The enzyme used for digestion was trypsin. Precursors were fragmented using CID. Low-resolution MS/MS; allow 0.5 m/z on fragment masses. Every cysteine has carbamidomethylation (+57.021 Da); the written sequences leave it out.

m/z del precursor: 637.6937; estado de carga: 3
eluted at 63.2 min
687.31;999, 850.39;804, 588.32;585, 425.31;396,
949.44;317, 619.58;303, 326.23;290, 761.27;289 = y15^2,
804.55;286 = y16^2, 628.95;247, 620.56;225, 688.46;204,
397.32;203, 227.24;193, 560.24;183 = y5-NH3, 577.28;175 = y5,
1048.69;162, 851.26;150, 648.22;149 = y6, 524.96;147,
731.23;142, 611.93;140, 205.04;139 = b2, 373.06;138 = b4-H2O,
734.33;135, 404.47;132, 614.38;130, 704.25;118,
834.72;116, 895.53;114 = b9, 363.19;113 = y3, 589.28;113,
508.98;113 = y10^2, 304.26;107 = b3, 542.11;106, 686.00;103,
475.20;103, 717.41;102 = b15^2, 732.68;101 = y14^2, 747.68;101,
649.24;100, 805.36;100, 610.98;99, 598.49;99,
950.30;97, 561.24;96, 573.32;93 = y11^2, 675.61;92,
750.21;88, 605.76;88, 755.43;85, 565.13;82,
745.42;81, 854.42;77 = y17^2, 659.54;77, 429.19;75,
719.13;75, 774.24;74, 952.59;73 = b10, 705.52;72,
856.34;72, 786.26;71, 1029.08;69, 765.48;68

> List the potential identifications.
FGVSGIK(+6)AEGPDVAVDLPK(+6)
Estimated confidence: 99%

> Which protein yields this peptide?
AHNAK nucleoprotein (Ahnak, E9Q616), residues 3210 to 3228.

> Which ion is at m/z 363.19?
m/z 363.19 is y3: the last 3 residues (LPK), charge 1+.